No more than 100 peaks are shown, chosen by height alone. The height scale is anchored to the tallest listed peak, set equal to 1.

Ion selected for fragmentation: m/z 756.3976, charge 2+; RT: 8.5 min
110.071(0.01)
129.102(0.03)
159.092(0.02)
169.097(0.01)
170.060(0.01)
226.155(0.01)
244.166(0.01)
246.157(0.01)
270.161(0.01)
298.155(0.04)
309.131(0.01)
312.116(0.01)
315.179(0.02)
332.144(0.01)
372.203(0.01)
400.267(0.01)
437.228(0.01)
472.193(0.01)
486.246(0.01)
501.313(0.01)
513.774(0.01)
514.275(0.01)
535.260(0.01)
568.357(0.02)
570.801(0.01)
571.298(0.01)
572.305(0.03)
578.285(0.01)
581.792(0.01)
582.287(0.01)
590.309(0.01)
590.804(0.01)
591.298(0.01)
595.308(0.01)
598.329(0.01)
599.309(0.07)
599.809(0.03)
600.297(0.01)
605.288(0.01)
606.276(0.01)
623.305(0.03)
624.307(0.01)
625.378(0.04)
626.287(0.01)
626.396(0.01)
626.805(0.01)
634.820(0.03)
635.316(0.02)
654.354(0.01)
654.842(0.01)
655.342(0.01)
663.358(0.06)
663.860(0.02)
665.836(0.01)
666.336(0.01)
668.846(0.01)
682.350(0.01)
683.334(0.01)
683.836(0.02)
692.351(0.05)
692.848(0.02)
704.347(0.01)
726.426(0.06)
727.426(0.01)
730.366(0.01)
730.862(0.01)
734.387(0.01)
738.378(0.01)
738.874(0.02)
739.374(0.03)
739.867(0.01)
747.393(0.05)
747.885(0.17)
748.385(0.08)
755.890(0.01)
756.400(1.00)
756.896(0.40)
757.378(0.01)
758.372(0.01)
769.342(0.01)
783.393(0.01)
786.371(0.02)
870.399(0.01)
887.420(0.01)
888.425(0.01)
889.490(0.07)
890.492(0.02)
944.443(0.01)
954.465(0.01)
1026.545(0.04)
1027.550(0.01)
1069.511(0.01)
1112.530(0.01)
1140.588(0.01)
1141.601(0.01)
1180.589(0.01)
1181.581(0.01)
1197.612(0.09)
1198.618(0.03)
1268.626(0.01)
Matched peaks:
| m/z | ion |
|---|---|
| 110.07 | imm. H |
| 129.10 | y1-H2O |
| 159.09 | imm. W |
| 169.10 | int. PA |
| 226.16 | y2-H2O |
| 244.17 | y2 |
| 298.16 | b2-NH3 |
| 309.13 | int. GNH |
| 315.18 | b2 |
| 372.20 | b3 |
| 400.27 | y3 |
| 437.23 | int. KGNH |
| 472.19 | int. GNHY |
| 486.25 | b4 |
| 513.77 | y9(2+) |
| 514.28 | y9(2+) iso1 |
| 568.36 | y5 |
| 570.80 | y10(2+) |
| 571.30 | y10(2+) iso1 |
| 590.31 | y11-H2O(2+) |
| 590.80 | y11-NH3(2+) |
| 595.31 | a5 |
| 599.31 | y11(2+) |
| 599.81 | y11(2+) iso1 |
| 605.29 | b5-H2O |
| 606.28 | b5-NH3 |
| 623.31 | b5 |
| 624.31 | b5 iso1 |
| 625.38 | y6 |
| 634.82 | b11(2+) |
| 635.32 | b11(2+) iso1 |
| 654.35 | y12-H2O(2+) |
| 654.84 | y12-NH3(2+) |
| 655.34 | y12-NH3(2+) iso1 |
| 663.36 | y12(2+) |
| 663.86 | y12(2+) iso1 |
| 683.33 | b12(2+) |
| 726.43 | y7 |
| 727.43 | y7 iso1 |
| 747.39 | p-H2O(2+) |
| 747.89 | p-NH3(2+) |
| 748.39 | p-NH3(2+) iso1 |
| 756.40 | p(2+) |
| 756.90 | p(2+) iso1 |
| 758.37 | a6 |
| 769.34 | b6-NH3 |
| 786.37 | b6 |
| 870.40 | b7-NH3 |
| 887.42 | b7 |
| 888.43 | b7 iso1 |
| 889.49 | y8 |
| 890.49 | y8 iso1 |
| 944.44 | b8 |
| 1026.55 | y9 |
| 1027.55 | y9 iso1 |
| 1112.53 | b10 |
| 1140.59 | y10 |
| 1141.60 | y10 iso1 |
| 1180.59 | y11-NH3 |
| 1197.61 | y11 |
| 1198.62 | y11 iso1 |
| 1268.63 | b11 |
Candidates, best first:
1) WKGNHYTGPARPK (very strong, 99%)
PTMs: none; Formula: C69H102N22O17; Cleavages seen: 11 of 12; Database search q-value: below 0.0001; From protein: Uncharacterized protein (Amuc_1704, B2UMG6); Residues: 366-378; Species: Akkermansia muciniphila; Order not fixed by the main ion series: P9-A10

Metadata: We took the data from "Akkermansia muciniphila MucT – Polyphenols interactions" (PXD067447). The sample analysed here came from Akkermansia muciniphila ATCC BAA-835. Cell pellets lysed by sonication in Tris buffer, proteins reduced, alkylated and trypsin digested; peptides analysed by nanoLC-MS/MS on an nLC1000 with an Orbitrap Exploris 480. Sample details: strain: MucT (ATCC BAA-835); material: cells; medium: basal medium; treatment: vehicle control; time: 12 h. Enzymatic digestion was performed using trypsin. Tandem mass spectra were obtained on Orbitrap Exploris 480 by means of HCD fragmentation.